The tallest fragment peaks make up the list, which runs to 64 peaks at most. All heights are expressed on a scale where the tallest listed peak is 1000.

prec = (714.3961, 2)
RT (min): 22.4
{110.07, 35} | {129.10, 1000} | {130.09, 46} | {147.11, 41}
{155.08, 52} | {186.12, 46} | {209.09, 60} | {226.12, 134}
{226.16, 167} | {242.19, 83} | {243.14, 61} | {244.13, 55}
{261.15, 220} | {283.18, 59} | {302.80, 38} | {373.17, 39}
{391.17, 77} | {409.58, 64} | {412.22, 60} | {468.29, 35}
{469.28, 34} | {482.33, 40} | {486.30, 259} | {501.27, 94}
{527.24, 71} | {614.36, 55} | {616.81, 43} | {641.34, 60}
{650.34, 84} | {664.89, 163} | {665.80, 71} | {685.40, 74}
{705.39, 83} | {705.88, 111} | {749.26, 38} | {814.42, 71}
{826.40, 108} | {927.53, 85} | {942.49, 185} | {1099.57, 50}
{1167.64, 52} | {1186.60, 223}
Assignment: KLSGDLEAGAPKNK
Probability correct: 99%
PTMs: none
Monoisotopic mass: 1426.7780 Da
Explained intensity: 75%
Backbone bonds with an ion: 9 of 13
Protein's organism: Mus musculus
Stretches of unproven order: G4-D5, L6-E7, G9-A10, P11-K12
Assignments: [(129.10, "y1-H2O"), (486.30, "y4"), (1186.60, "y12"), (261.15, "y2"), (942.49, "b10"), (226.16, "int(PK)"), (226.12, "int(GAP)"), (705.88, "parent-NH3^2"), (501.27, "b5"), (927.53, "y9"), (650.34, "y13^2"), (705.39, "parent-H2O^2"), (242.19, "b2"), (685.40, "y7"), (814.42, "b8"), (243.14, "y2-H2O"), (641.34, "b13^2"), (244.13, "y2-NH3"), (1167.64, "b12"), (1099.57, "y11"), (130.09, "y1-NH3"), (147.11, "y1"), (373.17, "int(LSGD)"), (469.28, "y4-NH3")]

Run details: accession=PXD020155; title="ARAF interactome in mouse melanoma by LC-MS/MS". Organism(s): Mus musculus. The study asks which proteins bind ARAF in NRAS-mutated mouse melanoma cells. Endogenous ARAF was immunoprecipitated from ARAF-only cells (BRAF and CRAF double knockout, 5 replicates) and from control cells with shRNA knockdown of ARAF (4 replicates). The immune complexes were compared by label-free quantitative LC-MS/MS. The digesting enzyme was trypsin. Tandem mass spectra were obtained on Q Exactive HF-X by means of HCD fragmentation.